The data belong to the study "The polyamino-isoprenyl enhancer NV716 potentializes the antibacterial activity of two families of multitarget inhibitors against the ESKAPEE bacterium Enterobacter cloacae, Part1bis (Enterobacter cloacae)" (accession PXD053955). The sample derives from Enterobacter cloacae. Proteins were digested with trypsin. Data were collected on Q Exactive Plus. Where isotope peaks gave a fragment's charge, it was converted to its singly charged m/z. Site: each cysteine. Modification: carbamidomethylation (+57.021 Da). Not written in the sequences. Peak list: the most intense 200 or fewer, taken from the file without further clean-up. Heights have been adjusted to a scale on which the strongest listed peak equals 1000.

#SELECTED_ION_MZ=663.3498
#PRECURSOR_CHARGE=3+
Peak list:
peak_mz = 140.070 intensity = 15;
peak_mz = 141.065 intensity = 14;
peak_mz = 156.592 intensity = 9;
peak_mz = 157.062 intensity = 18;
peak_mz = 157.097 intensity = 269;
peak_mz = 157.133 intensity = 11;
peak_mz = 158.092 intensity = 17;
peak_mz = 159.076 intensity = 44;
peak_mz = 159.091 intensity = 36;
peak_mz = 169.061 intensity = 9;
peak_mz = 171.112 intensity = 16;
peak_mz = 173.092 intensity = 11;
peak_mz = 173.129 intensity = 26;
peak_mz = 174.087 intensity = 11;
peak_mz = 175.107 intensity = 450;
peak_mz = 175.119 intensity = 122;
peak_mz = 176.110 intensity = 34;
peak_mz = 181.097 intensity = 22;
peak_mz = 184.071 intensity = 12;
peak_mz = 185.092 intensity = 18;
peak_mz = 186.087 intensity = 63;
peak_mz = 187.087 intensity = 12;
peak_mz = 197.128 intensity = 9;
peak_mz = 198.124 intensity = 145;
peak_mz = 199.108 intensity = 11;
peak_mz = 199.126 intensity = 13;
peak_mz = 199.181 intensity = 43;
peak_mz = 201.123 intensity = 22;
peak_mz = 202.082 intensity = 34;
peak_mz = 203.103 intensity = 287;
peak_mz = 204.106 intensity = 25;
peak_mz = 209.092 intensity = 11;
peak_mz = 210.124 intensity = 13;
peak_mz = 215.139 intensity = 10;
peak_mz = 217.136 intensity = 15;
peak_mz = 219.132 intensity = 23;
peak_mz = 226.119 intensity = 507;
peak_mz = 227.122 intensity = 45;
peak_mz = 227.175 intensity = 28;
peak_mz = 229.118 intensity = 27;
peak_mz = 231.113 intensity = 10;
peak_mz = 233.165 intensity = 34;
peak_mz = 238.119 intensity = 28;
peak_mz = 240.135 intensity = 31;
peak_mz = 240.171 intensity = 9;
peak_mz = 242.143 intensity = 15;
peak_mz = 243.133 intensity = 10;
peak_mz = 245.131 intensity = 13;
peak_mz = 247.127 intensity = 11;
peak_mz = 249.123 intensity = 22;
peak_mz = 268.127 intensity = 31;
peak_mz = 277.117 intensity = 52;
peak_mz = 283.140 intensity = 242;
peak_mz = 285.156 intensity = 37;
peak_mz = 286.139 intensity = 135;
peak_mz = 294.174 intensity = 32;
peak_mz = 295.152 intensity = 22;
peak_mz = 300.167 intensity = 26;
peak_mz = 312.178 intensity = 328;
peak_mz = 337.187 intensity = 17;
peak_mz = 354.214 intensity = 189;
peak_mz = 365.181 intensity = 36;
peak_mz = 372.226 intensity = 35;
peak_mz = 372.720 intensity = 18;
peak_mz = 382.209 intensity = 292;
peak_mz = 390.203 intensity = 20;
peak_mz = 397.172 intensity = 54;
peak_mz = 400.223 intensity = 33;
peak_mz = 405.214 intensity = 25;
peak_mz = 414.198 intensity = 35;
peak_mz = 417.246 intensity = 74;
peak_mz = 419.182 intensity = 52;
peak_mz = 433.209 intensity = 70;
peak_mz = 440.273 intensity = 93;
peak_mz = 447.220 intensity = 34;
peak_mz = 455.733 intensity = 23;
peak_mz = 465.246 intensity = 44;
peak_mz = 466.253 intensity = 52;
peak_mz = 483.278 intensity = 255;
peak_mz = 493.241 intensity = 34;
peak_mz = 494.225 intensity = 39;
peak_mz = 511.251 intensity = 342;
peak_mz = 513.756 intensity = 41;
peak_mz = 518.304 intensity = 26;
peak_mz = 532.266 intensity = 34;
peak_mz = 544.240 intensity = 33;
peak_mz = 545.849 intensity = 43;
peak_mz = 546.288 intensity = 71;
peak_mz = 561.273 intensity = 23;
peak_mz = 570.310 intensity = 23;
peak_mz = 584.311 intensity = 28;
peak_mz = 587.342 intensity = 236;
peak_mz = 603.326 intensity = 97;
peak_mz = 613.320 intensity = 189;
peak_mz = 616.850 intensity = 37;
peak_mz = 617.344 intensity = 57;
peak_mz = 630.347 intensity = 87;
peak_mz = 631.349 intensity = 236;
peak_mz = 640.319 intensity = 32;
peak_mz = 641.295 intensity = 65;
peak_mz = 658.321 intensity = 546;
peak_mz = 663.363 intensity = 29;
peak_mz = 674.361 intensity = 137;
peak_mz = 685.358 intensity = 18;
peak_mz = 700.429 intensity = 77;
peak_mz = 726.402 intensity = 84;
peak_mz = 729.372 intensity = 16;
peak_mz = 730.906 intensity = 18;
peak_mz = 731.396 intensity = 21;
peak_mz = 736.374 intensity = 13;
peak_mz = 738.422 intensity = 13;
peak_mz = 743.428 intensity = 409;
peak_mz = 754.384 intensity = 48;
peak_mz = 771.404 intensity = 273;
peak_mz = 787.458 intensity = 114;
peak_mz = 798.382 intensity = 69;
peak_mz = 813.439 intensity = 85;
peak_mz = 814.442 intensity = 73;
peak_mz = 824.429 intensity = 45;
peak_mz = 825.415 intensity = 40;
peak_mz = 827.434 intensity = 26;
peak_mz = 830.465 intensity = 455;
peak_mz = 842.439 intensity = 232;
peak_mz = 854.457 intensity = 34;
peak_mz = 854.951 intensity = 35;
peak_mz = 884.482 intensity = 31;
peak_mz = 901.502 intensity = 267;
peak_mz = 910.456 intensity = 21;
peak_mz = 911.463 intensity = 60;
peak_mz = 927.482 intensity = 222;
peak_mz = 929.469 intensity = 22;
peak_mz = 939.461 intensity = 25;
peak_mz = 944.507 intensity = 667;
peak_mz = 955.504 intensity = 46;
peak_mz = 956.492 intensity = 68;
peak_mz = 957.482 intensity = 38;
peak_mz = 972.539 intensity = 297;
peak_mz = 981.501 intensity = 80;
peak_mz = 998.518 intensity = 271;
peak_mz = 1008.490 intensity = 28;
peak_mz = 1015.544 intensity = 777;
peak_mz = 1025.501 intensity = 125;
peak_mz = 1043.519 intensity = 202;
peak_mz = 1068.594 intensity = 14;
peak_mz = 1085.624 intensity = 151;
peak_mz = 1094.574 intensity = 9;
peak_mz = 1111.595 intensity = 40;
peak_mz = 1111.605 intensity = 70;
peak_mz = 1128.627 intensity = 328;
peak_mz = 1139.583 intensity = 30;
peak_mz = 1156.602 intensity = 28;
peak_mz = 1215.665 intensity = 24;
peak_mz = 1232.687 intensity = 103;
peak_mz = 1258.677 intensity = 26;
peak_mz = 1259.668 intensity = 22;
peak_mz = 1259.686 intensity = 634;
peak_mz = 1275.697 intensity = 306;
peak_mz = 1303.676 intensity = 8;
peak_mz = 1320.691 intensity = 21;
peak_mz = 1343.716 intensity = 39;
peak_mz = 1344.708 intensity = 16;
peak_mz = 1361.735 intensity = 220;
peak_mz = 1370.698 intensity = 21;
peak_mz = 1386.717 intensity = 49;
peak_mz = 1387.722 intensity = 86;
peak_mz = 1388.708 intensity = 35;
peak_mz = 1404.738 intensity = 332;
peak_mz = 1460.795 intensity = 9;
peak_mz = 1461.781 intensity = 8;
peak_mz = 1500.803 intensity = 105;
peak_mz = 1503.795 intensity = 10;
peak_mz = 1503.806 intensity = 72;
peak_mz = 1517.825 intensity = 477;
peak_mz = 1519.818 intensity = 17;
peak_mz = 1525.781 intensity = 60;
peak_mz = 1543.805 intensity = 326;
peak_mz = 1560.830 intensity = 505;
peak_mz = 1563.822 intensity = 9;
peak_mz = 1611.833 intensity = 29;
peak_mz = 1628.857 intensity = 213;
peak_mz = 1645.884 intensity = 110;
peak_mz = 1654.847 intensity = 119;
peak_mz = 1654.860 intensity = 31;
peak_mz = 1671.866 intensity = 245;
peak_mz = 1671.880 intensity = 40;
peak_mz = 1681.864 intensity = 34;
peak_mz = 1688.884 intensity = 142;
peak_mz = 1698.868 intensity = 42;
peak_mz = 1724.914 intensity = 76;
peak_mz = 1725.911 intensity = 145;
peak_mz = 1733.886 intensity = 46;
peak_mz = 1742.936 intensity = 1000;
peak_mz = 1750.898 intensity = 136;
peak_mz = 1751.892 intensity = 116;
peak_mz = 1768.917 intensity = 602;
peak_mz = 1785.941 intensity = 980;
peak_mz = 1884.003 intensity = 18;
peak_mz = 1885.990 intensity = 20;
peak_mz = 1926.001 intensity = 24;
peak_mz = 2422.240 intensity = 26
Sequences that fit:
  TTPQGVEFLANSLFK(+43.01)HR 0.90
Chemical formula: C89H138N26O26
Theoretical neutral mass: 1987.0276 Da
Bonds covered: 15 of 16
Observed mass: 1987.028 Da
Order not shown by the fragments: none
Labelled peaks: y2++ 156.592, internal GV 157.097, y1-NH3 158.092, internal TP-CO 171.112, internal SL-CO 173.129, internal NS-CO 174.087, a2 175.107, y1 175.119, a2 iso1 176.110, internal TP-H2O 181.097, internal NS-H2O 184.071, b2-H2O 185.092, internal QG 186.087, internal PQ-CO 198.124, internal TP 199.108, internal PQ-CO iso1 199.126, internal SL 201.123, internal NS 202.082, b2 203.103, b2 iso1 204.106, internal PQ 226.119, internal PQ iso1 227.122, internal VE 229.118, y3++ 242.143, internal EF-CO 249.123, internal GVE-H2O 268.127, internal EF 277.117, internal PQG 283.140, internal QGV 285.156, internal GVE 286.139, y2-NH3 295.152, y2 312.178, internal PQGV 382.209, internal EFL 390.203, internal QGVE 414.198, internal GVEF 433.209, y3-NH3 466.253, y3 483.278, internal PQGVE 511.251, y4-NH3 613.320, y4 630.347, internal PQGVEF 658.321, y5-NH3 726.402, y5 743.428, y6-NH3 813.439, y6-NH3 iso1 814.442, y6 830.465, y7-NH3 927.482, y7 944.507, y8-NH3 998.518, y8 1015.544, y9-NH3 1111.605, y9 1128.627, y10-NH3 1258.677, y10 1275.697, y11-H2O 1386.717, y11-NH3 1387.722, y11 1404.738, y12 1503.806, y13-NH3 1543.805, y13 1560.830, y14-NH3 1671.866, y14 1688.884, y15-NH3 1768.917, y15 1785.941